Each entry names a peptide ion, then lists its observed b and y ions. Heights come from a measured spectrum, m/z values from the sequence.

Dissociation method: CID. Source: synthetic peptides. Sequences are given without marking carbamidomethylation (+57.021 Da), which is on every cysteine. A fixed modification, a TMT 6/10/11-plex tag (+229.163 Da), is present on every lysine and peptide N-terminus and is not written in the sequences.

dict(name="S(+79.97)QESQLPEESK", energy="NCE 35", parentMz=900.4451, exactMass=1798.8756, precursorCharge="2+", mz=[376.276,397.169,463.308,592.350,654.270,702.364,721.393,741.302,818.446,869.360,931.530,982.444,1059.588,1146.620,1208.540,1275.663,1337.582,1403.722,1424.614], i=[0.080,0.050,0.160,0.170,0.160,0.020,0.030,0.030,1.000,0.170,0.230,0.430,0.080,0.200,0.070,0.060,0.060,0.080,0.010], assignment=["y1+","b1+","y2+","y3+","b3+","y10++","y4+","b4+","y5+","b5+","y6+","b6+","y7+","y8+","b8+","y9+","b9+","y10+","b10+"])

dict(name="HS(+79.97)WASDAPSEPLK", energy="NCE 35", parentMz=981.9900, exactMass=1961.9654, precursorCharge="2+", mz=[367.229,376.276,489.360,534.227,586.413,622.340,715.455,720.307,737.814,791.344,794.356,798.879,802.487,878.376,899.540,970.577,993.403,1064.440,1085.604,1161.493,1172.636,1243.673,1377.567,1429.752,1587.704,1596.751], i=[0.150,0.310,0.030,0.050,1.000,0.370,0.120,0.030,0.020,0.220,0.100,0.050,0.120,0.080,0.820,0.970,0.400,0.350,0.140,0.010,0.260,0.330,0.210,0.320,0.060,0.040], assignment=["b1+","y1+","y2+","b2+","y3+","y10++","y4+","b3+","b11++","b4+","b12++","y12++","y5+","b5+","y6+","y7+","b6+","b7+","y8+","b8+","y9+","y10+","b10+","y11+","b12+","y12+"])

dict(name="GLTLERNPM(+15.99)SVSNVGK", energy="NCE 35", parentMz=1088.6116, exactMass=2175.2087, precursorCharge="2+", mz=[733.441,743.450,1013.594,1066.576,1443.783], i=[0.333,0.333,1.000,0.667,0.333], assignment=["y5+","b5+","b7+","y8+","b11+"])

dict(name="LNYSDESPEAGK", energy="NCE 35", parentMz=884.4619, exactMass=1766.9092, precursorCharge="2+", mz=[376.276,433.297,473.756,504.334,633.377,707.393,713.338,730.430,817.462,822.419,946.504,951.462,1038.494,1061.531,1135.547,1264.589,1335.627,1392.648], i=[0.210,0.140,0.040,0.310,0.040,0.140,0.020,0.630,0.440,1.000,0.690,0.390,0.380,0.250,0.020,0.220,0.090,0.050], assignment=["y1+","y2+","y7++","y3+","y4+","b4+","y11++","y5+","y6+","b5+","y7+","b6+","b7+","y8+","b8+","b9+","b10+","b11+"])

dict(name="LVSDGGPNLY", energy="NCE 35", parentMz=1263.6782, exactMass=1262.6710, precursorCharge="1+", mz=[442.323,506.261,529.355,644.382,701.403,758.425,822.363,855.477,921.431,969.520,1082.604], i=[0.140,0.010,0.090,1.000,0.150,0.310,0.020,0.030,0.030,0.470,0.780], assignment=["b2+","y4+","b3+","b4+","b5+","b6+","y8+","b7+","y9+","b8+","b9+"])

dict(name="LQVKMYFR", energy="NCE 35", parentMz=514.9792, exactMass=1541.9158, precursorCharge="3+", mz=[175.119,243.129,322.187,343.254,464.323,471.313,485.251,487.278,529.843,536.812,570.381,600.842,611.375,616.291,684.909,973.549], i=[0.170,0.020,0.020,0.170,0.570,0.180,0.050,0.120,0.590,0.170,0.080,0.460,1.000,0.060,0.990,0.010], assignment=["y1+","y3++","y2+","b1+","b4++","b2+","y3+","y5++","b5++","y6++","b3+","y7++","b6++","y4+","b7++","y5+"])

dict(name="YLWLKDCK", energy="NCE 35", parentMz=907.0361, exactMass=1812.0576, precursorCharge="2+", mz=[376.276,393.234,504.799,506.318,536.306,561.341,581.873,639.387,651.333,654.381,692.397,710.923,719.402,805.481,1008.591,1121.675,1162.739,1277.766,1307.755,1420.839,1437.797], i=[0.070,0.220,0.050,0.300,1.000,0.050,0.030,0.400,0.190,0.120,0.270,0.170,0.030,0.190,0.330,0.330,0.190,1.000,0.320,0.190,0.030], assignment=["y1+","b1+","y4++","b2+","y2+","y5++","b5++","b6++","y3+","y6++","b3+","y7++","b7++","b4+","y4+","y5+","b5+","b6+","y6+","y7+","b7+"])

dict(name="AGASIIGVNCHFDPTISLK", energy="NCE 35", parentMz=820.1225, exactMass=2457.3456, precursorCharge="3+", mz=[301.207,345.242,376.276,444.292,489.360,516.298,575.339,576.392,629.382,643.869,655.348,689.476,723.884,728.882,742.466,780.906,786.396,790.524,799.488,830.440,858.951,885.446,887.576,898.556,915.493,941.988,985.504,1002.603,1012.599,1015.551,1042.046,1051.069,1079.580,1149.672,1172.630,1286.731], i=[0.020,0.010,0.120,0.020,0.050,0.020,0.020,0.140,0.070,0.060,0.220,0.090,0.050,0.090,0.120,0.070,1.000,0.100,0.250,0.020,0.030,0.030,0.580,0.090,0.040,0.070,0.030,0.200,0.070,0.020,0.030,0.010,0.040,0.120,0.090,0.020], assignment=["b1+","y4++","y1+","y6++","y2+","b4+","y8++","y3+","b5+","y9++","b11++","y4+","y10++","b12++","b6+","y11++","b13++","y5+","b7+","y12++","y13++","b15++","y6+","b8+","y14++","b16++","b17++","y7+","b9+","y16++","b18++","y17++","y18++","y8+","b10+","y9+"])

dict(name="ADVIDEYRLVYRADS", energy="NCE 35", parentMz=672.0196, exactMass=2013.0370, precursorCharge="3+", mz=[301.207,416.234,515.303,571.801,596.314,611.278,628.387,636.323,652.856,702.390,710.347,743.414,783.922,799.912,823.431,857.426,872.456], i=[0.034,0.310,0.172,0.827,0.103,0.103,0.207,0.552,0.069,0.207,0.103,1.000,0.069,0.448,0.172,0.103,0.655], assignment=["b1+","b2+","b3+","y9++","b8++","y5+","b4+","y10++","b9++","b10++","y6+","b5+","b11++","y13++","y7+","y14++","b6+"])

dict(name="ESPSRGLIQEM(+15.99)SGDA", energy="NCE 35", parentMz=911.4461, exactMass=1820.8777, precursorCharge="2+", mz=[359.213,599.343,663.864,737.382,780.898,786.431,809.409,866.922,1069.620,1197.679], i=[0.045,0.045,0.227,0.091,0.091,0.091,0.091,1.000,0.091,0.045], assignment=["b1+","b9++","b10++","b11++","b12++","b5+","b13++","b14++","b8+","b9+"])

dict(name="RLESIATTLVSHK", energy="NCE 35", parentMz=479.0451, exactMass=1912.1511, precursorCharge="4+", mz=[257.171,300.687,314.703,350.221,358.219,362.555,376.276,386.271,400.250,406.763,414.761,450.279,457.287,499.355,500.803,507.811,509.970,513.335,543.329,551.327,600.367,607.869,643.388,657.403,699.435,700.919,1101.646,1214.731], i=[0.540,0.610,0.090,0.190,0.040,0.040,0.800,0.010,0.050,0.040,0.020,0.050,0.020,0.010,0.070,0.240,0.010,0.630,0.120,0.710,0.660,1.000,0.130,0.480,0.060,0.360,0.020,0.020], assignment=["y2++","y3++","b3++","y4++","b4++","y8+++","y1+","b1+","y9+++","y5++","b5++","b6++","y6++","b2+","b7++","y7++","y12+++","y2+","y8++","b8++","y3+","b9++","y10++","b10++","y4+","b11++","b8+","b9+"])

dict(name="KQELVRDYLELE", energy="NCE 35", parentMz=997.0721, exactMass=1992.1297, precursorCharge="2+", mz=[587.428,606.895,664.409,703.862,715.487,745.940,781.361,802.482,844.529,867.004,923.546,937.463,957.613,1036.531,1056.682,1149.615,1278.658,1327.810,1406.716,1603.957], i=[0.110,0.070,0.490,0.020,0.070,0.130,0.020,0.350,0.150,1.000,0.670,0.050,0.070,0.030,0.050,0.110,0.030,0.040,0.120,0.010], assignment=["b1+","b6++","b7++","y11++","b2+","b8++","y6+","b9++","b3+","b10++","b11++","y7+","b4+","y8+","b5+","y9+","y10+","b7+","y11+","b9+"])

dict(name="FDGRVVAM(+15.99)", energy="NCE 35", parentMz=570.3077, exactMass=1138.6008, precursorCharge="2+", mz=[166.053,237.090,336.159,353.198,377.239,382.192,402.732,435.227,452.266,487.785,492.266,549.287,648.350,705.388,763.377,903.525,974.562], i=[0.030,0.060,0.020,0.110,0.080,0.010,0.070,0.020,0.260,0.510,1.000,0.160,0.610,0.020,0.080,0.030,0.070], assignment=["y1+","y2+","y3+","b4++","b1+","y7++","b5++","y4+","b6++","b7++","b2+","b3+","y6+","b4+","y7+","b6+","b7+"])

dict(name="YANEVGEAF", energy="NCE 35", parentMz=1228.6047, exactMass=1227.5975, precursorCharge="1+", mz=[393.234,464.271,578.314,707.356,806.425,863.446,992.489,1063.526], i=[0.070,0.080,0.160,0.650,0.530,0.240,1.000,0.780], assignment=["b1+","b2+","b3+","b4+","b5+","b6+","b7+","b8+"])